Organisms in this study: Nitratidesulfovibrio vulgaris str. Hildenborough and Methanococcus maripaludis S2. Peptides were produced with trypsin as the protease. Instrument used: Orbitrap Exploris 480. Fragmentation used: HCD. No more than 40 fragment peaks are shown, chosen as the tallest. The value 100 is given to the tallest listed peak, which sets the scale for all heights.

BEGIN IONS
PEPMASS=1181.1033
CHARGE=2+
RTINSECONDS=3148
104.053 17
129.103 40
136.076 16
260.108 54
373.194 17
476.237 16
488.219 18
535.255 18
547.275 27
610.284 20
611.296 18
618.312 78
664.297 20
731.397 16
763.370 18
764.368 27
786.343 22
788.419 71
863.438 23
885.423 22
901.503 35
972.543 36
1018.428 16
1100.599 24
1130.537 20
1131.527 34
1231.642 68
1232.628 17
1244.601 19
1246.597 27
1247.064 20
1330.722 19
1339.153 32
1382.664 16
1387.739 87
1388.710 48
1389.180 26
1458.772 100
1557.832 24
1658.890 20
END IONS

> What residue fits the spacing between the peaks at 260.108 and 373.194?
They sit 113.086 apart, and that matches leucine or isoleucine (L/I) (residue mass 113.084).

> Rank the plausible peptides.
MQLDGGTTVAGVMQALGIAADDVK
Confidence in the match: 99%

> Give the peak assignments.
| m/z | ion |
|---|---|
| 476.237 | y(4) |
| 547.275 | y(5) +A |
| 618.312 | y(6) +A |
| 731.397 | y(7) +I |
| 788.419 | y(8) +G |
| 901.503 | y(9) +L |
| 972.543 | y(10) +A |
| 1100.599 | y(11) +Q |
| 1231.642 | y(12) +M |
| 1330.722 | y(13) +V |
| 1387.739 | y(14) +G |
| 1458.772 | y(15) +A |
| 1557.832 | y(16) +V |
| 1658.890 | y(17) +T |
| 260.108 | b(2) +MQ |
| 373.194 | b(3) +L |
| 488.219 | b(4) +D |
| 129.103 | y(1)-H2O |
| 786.343 | b(8)-H2O |
| 885.423 | b(9)-H2O |
| 104.053 | M immonium |

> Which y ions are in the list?
y4, y5, y6, y7, y8, y9, y10, y11, y12, y13, y14, y15, y16 and y17.

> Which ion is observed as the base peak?
The ion observed at m/z 1458.772 is y(15). It represents the last 15 residues (AGVMQALGIAADDVK), charge 1+.